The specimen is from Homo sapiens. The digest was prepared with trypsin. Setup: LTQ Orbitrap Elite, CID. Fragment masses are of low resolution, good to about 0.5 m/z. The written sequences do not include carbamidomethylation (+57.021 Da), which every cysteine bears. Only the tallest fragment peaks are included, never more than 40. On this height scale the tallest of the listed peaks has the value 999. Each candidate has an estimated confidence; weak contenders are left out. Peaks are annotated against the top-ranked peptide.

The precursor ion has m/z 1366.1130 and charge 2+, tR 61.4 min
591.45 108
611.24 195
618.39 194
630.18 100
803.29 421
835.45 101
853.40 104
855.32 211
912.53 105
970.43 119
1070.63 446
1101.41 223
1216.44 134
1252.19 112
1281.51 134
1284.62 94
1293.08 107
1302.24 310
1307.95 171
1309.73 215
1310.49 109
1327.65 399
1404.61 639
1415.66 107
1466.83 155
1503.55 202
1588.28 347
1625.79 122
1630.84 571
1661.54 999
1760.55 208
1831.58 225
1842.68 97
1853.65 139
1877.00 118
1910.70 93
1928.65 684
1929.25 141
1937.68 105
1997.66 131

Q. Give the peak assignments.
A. {"611.24": "y5+", "855.32": "y7+ +ED", "970.43": "y8+ +D", "1101.41": "y9+ +M", "1216.44": "y10+ +D", "1404.61": "y12+ +GM", "1503.55": "y13+ +V", "1661.54": "y15+ +GT", "1760.55": "y16+ +V", "1831.58": "y17+ +A", "1928.65": "y18+ +P", "1302.24": "y26++", "803.29": "b9+", "1070.63": "b12+ +PAV", "1327.65": "b15+ +GTV", "1630.84": "b18+ +GMD", "1877.00": "b20+ +MD", "1910.70": "y18-H2O+", "1997.66": "y19-H2O+", "1309.73": "b15-H2O+", "1293.08": "b26++ or y26-H2O++"}

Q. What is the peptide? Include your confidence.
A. KGISTSAASPAVGTVGMDMDEDDDFSK
Estimated confidence: secure, 99%

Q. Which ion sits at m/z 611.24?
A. Peak m/z 611.24 -> y5+: the last 5 residues (DDFSK), charge 1+.

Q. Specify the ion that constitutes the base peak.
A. It is y15+ at m/z 1661.54: the last 15 residues (GTVGMDMDEDDDFSK), charge 1+.

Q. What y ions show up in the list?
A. y5, y7, y8, y9, y10, y12, y13, y15, y16, y17, y18 and y26.

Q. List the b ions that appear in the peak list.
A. b9, b12, b15, b18 and b20.